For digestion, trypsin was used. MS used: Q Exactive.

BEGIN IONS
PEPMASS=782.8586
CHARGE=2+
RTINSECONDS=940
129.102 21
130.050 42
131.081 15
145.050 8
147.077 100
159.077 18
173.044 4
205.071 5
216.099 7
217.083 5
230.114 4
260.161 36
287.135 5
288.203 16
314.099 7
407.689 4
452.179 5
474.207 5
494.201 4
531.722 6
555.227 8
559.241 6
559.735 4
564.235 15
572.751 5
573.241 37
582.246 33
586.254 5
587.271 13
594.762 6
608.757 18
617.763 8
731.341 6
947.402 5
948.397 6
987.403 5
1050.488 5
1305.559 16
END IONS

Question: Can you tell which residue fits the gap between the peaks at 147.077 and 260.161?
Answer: The spacing comes out at 113.084. That corresponds to leucine or isoleucine (L/I), residue mass 113.084.

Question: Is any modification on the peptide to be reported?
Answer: Modifications to report: none.

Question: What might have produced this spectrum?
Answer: SAGAKGDGSTDDTAAIQ
Certainty: 99%

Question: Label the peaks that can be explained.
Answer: {"y1-NH3": 130.050, "a2": 131.081, "y1": 147.077, "b2": 159.077, "b3": 216.099, "int. TD": 217.083, "y2": 260.161, "b4": 287.135, "b10-H2O++": 407.689, "b11++": 474.207, "b12++": 531.722, "b13-H2O++": 573.241, "b13++": 582.246, "b14-H2O++": 608.757, "b14++": 617.763, "b9": 731.341, "b11": 947.402, "b15": 1305.559}